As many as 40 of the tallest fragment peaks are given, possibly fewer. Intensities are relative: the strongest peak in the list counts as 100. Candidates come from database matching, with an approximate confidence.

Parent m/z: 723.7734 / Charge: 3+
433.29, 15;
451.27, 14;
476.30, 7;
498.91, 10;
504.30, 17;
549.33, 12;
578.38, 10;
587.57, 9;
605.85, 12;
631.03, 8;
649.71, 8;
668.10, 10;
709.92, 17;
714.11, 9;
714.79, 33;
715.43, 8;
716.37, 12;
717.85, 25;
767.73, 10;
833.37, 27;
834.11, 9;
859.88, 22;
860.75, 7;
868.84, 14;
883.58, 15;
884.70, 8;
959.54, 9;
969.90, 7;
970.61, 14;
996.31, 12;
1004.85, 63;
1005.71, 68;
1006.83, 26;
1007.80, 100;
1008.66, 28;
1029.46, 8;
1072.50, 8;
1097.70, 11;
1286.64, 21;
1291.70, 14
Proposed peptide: [TMTpro]-QAPDNEITIK[TMTpro]K[TMTpro] - firm
PTMs: a TMTpro tag on the N-terminus, a TMTpro tag on K10 and a TMTpro tag on K11
Chemical formula: C78[13C]21H168N18[15N]6O28
Precursor mass error: -0.1 ppm
Backbone bonds with an ion: 8 of 10
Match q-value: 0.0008
Protein match: Cell growth-regulating nucleolar protein (LYAR, Q9NX58)
Position in protein: 321-331
Measured neutral mass: 2168.298 Da
Residues the ladder does not order: P3-D4, N5-E6
What each peak is:
b1 or y1-H2O: 433.29
y1: 451.27
a2: 476.30
y3++: 498.91
b2: 504.30
y4++: 549.33
b8-H2O++: 578.38
b8++: 587.57
y5++: 605.85
b4: 716.37
parent-H2O+++: 717.85
y9++: 833.37
b10++: 859.88
y10++: 868.84
y2: 883.58
y2 M+1: 884.70
b6: 959.54
b7: 1072.50
y4: 1097.70
b9: 1286.64

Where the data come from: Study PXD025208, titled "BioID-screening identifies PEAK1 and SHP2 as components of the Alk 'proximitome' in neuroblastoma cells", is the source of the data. Species of origin: Homo sapiens. The study used BioID proximity labelling to identify proteins near the receptor tyrosine kinase ALK in neuroblastoma cells. Cells expressing inducible ALK-BirA* fusions were stimulated with ALKAL ligands with or without the ALK inhibitor lorlatinib. Biotinylated proteins were pulled down and quantified by TMT multiplexing. Sample details: strain: neuroblastoma cell line expressing inducible ALK-BirA*; material: cells; extract: streptavidin pull-down of biotinylated proteins. The proteins had been digested by trypsin. Note that the data were acquired on Orbitrap Fusion Lumos with CID fragmentation. MS2 resolution: low (0.5 m/z tolerance).